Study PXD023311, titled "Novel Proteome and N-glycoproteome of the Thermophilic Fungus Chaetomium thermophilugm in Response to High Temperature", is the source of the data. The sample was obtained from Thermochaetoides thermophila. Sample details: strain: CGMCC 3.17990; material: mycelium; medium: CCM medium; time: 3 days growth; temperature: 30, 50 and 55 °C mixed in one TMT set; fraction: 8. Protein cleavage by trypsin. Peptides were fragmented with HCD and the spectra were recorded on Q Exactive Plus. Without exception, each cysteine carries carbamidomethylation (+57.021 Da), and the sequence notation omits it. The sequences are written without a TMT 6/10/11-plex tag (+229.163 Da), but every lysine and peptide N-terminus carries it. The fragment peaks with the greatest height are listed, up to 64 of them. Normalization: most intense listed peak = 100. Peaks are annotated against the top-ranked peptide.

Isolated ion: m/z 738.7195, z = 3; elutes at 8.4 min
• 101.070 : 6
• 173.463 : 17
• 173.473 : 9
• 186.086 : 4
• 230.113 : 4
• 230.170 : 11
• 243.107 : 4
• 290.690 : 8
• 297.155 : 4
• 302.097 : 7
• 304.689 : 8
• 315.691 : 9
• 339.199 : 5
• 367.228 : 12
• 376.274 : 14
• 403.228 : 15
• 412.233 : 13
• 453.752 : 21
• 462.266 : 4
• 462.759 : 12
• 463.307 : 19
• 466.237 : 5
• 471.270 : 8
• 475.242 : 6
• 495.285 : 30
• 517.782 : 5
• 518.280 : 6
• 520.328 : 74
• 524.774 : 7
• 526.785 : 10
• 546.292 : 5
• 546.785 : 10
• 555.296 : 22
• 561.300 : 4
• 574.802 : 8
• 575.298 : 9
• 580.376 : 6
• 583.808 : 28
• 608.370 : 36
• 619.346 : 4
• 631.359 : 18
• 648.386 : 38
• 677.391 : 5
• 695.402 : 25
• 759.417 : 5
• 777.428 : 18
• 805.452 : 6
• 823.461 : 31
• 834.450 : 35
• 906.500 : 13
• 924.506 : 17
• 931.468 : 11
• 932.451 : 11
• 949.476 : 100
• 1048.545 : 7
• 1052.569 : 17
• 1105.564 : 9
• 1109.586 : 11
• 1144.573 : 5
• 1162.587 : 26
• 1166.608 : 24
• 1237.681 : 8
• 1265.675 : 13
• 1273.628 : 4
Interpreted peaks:
- 376.27: y1
- 463.31: y2
- 520.33: y3
- 648.39: y4
- 777.43: y5
- 834.45: y6
- 949.48: y7
- 475.24: y7^2
- 1048.55: y8
- 524.77: y8^2
- 1105.56: y9
- 1162.59: y10
- 367.23: b1
- 495.29: b2
- 608.37: b3
- 304.69: b3^2
- 695.40: b4
- 823.46: b5
- 412.23: b5^2
- 924.51: b6
- 462.76: b6^2
- 1052.57: b7
- 526.79: b7^2
- 1109.59: b8
- 555.30: b8^2
- 1166.61: b9
- 583.81: b9^2
- 1265.68: b10
- 631.36: y4-17
- 315.69: y4-18^2
- 759.42: y5-18
- 931.47: y7-18
- 932.45: y7-17
- 466.24: y7-18^2
- 1144.57: y10-18
- 1273.63: y11-17
- 677.39: b4-18
- 339.20: b4-18^2
- 805.45: b5-18
- 403.23: b5-18^2
- 906.50: b6-18
- 453.75: b6-18^2
- 517.78: b7-18^2
- 546.29: b8-18^2
- 546.79: b8-17^2
- 574.80: b9-18^2
- 575.30: b9-17^2
- 580.38: a3
- 1237.68: a10
- 186.09: int QG
- 230.11: int QT
- 243.11: int QGG
- 302.10: int N(deam)GE
- 101.07: imm. Q
- 230.17: tag ion
- 518.28: b7-18^2 M+1
Leading candidate: HQISQTQGGVN(deam)GEQGSK, probability 0.99
Modified residues: deamidation on N11 | Formula: C86[13C]8H154N26[15N]2O33 | Monoisotopic mass: 2213.1442 Da | Precursor error: -3.4 ppm | Backbone bonds with an ion: 16 of 16 | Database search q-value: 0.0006 | Protein match: Uncharacterized protein (CTHT_0046680, G0S9Q0) | Taxon: Chaetomium thermophilum | Observed mass: 2213.137 Da